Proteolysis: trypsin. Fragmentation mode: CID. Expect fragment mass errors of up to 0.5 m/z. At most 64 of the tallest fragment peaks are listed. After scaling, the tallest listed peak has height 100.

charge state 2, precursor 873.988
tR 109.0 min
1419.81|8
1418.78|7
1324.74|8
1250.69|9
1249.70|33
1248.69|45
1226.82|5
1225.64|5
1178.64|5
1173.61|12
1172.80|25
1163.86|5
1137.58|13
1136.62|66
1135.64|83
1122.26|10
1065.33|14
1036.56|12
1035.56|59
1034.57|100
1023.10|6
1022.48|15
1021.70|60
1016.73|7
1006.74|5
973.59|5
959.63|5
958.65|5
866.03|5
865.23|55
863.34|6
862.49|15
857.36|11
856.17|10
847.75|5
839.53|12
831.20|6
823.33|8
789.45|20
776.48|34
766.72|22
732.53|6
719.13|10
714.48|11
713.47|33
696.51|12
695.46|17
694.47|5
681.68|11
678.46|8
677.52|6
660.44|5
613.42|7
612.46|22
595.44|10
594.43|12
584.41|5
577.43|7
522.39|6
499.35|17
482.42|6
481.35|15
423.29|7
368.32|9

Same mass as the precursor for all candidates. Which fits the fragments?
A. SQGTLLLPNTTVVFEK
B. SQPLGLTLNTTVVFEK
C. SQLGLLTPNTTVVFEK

Answer: C, SQLGLLTPNTTVVFEK. Count the b and y ions that match: 8 for A, 6 for B and 14 for C.

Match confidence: almost certain, 99%
Labelled peaks:
m/z 1034.57: y9
m/z 1135.64: y10
m/z 1136.62: y10 13C
m/z 1035.56: y9 13C
m/z 865.23: parent-18^2
m/z 1248.69: y11
m/z 1249.70: y11 13C
m/z 713.47: b7
m/z 612.46: b6
m/z 766.72: y14^2
m/z 499.35: b5
m/z 695.46: b7-18
m/z 481.35: b5-18
m/z 594.43: b6-18
m/z 681.68: y12^2
m/z 714.48: b7 13C
m/z 368.32: b4-18
m/z 1324.74: b13
m/z 1419.81: y13 13C
m/z 1418.78: y13
m/z 613.42: b6 13C
m/z 423.29: y3
m/z 1016.73: y9-18
m/z 522.39: y4
m/z 584.41: a6
m/z 1225.64: b12